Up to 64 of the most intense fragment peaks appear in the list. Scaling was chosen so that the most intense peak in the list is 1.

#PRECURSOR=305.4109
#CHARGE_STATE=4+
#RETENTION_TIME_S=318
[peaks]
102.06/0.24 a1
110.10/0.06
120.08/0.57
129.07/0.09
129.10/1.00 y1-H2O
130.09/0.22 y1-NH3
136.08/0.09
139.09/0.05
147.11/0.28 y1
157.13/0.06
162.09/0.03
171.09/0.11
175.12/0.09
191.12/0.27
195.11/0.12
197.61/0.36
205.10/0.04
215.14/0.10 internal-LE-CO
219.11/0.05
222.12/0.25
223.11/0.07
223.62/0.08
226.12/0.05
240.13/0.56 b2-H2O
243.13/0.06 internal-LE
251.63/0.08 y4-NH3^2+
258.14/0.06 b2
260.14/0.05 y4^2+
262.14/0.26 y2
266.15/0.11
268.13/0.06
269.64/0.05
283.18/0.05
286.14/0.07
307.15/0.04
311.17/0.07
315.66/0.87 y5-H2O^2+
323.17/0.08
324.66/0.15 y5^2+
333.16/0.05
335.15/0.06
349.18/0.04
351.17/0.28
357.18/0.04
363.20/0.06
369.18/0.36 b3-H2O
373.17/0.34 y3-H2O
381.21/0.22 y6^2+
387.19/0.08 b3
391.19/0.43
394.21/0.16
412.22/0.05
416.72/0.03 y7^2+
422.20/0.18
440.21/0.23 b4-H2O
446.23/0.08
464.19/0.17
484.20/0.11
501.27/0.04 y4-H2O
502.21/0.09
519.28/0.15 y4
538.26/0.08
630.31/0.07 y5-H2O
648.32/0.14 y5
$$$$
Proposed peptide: EKEALEKEDK 99%
PTMs: none
Molecular formula: C51H87N13O21
Bond coverage: 7 of 9
Order taken from the database: E1-K2, K7-E8

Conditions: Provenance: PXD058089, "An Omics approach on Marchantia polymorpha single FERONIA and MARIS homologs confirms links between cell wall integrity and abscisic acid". In terms of species, the sample is from Marchantia polymorpha. Conditions of this sample: run type: fraction series; material: thallus with rhizoids; pooled conditions: Tak-1, Tak-2, Mpfer-1, Mpmri-1; extract: strong cation exchange fractionation; fraction: SCX fraction 7. Digested with trypsin. Measured on Q Exactive Plus (HCD).